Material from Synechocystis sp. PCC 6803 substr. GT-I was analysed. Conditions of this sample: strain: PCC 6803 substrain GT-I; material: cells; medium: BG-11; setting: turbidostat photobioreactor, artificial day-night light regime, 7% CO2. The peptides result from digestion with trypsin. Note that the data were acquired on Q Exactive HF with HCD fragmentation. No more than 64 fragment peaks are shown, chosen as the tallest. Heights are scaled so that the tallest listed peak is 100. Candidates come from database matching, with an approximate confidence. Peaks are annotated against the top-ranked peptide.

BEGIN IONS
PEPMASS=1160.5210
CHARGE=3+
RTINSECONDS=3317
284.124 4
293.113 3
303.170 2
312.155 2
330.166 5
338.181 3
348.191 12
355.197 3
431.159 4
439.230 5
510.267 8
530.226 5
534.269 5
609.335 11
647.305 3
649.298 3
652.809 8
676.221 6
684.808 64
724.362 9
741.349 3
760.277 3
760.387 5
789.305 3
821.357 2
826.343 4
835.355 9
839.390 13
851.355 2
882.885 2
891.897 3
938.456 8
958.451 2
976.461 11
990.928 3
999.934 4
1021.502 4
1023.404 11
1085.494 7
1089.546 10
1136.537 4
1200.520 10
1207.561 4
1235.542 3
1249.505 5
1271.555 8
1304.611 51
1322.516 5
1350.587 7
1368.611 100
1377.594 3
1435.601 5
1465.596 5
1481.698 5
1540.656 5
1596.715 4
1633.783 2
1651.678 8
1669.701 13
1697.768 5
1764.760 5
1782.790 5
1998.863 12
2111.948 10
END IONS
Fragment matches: 284.12 int(PAD), 293.11 int(YE), 312.16 int(ITD-H2O), 330.17 int(ITD), 338.18 y_2, 348.19 b_3, 355.20 int(PEK), 431.16 int(PADM[Oxidation]), 439.23 y_3, 510.27 y_4, 530.23 int(IWDD), 534.27 b_4, 609.34 y_5, 647.31 int(PEKYE), 649.30 b_5, 652.81 y_12-CH4SO(2+), 684.81 y_12(2+), 724.36 y_6, 741.35 y_13(2+), 760.39 int(PEKYEI), 826.34 b_14-H2O(2+), 835.36 b_14(2+), 839.39 y_7, 851.36 b_7, 882.89 b_15-H2O(2+), 891.90 b_15(2+), 938.46 y_8, 990.93 b_17-H2O(2+), 999.93 b_17(2+), 1023.40 b_9, 1085.49 y_9, 1200.52 y_10, 1207.56 y_11-CH4SO, 1249.51 b_11, 1271.56 y_11, 1304.61 y_12-CH4SO, 1350.59 y_12-H2O, 1368.61 y_12, 1377.59 b_12, 1481.70 y_13, 1540.66 b_13, 1596.72 y_14, 1651.68 b_14-H2O, 1669.70 b_14, 1697.77 y_15, 1764.76 b_15-H2O, 1782.79 b_15, 1998.86 b_17, 2111.95 b_18
Peptide: AYIWDDSGDPEKYEITDIPADM[Oxidation]VDDVATYR, 0.99
Mods: oxidation on M22
Molecular formula: C153H223N35O56S
Theoretical neutral mass: 3478.5399 Da
Error: +0.4 ppm
Bond coverage: 23 of 29
From protein: Elongation factor G 1 (fusA, P28371)
Position in protein: 181-210
Precursor neutral mass: 3478.541 Da
Residues whose order the peaks leave open: A1-I3, D6-S7, G8-D9, P10-E11, Y29-R30